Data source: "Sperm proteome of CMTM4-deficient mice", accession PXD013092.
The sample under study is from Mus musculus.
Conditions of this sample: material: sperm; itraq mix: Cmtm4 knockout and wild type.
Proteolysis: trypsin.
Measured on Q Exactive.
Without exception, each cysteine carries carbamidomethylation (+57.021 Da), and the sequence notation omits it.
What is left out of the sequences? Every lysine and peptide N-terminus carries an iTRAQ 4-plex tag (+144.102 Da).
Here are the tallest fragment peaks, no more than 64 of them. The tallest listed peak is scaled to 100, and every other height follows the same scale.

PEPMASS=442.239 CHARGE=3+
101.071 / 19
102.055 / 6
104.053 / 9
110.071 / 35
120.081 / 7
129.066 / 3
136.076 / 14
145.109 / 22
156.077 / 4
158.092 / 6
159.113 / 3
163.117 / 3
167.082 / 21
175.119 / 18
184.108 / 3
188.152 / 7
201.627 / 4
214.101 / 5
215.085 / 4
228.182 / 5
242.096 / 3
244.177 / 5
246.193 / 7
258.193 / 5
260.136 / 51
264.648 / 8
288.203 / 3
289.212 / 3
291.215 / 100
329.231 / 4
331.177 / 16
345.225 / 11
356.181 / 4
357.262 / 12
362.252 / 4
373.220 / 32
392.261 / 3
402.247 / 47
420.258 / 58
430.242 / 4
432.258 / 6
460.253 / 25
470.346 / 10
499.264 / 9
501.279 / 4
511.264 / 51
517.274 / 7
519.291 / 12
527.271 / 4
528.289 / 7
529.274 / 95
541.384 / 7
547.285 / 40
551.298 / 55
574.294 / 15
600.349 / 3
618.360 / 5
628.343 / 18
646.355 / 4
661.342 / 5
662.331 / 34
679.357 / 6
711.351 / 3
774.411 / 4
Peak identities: 291.215 y(1) +K | 420.258 y(2) +E | 551.298 y(3) +M | 679.357 y(4) +Q | 260.136 b(1) +D | 373.220 b(2) +L | 460.253 b(3) +S | 547.285 b(4) +S | 646.355 b(5) +V | 774.411 b(6) +Q | 402.247 y(2)-H2O | 201.627 y(2)-H2O^2 | 661.342 y(4)-H2O | 662.331 y(4)-NH3 | 331.177 y(4)-H2O^2 | 529.274 b(4)-H2O | 628.343 b(5)-H2O | 345.225 a(2) | 432.258 a(3) | 519.291 a(4) | 618.360 a(5) | 101.071 imm Q | 102.055 imm E | 104.053 imm M | 145.109 cleaved tag
Leading candidate: DLSSVQMEK
P(correct): 0.99
Modifications: only the fixed ones | Explained intensity: 68% | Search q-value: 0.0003 | Source protein: glycerol kinase (Gykl1, Q8C635) | Precursor neutral mass: 1323.695 Da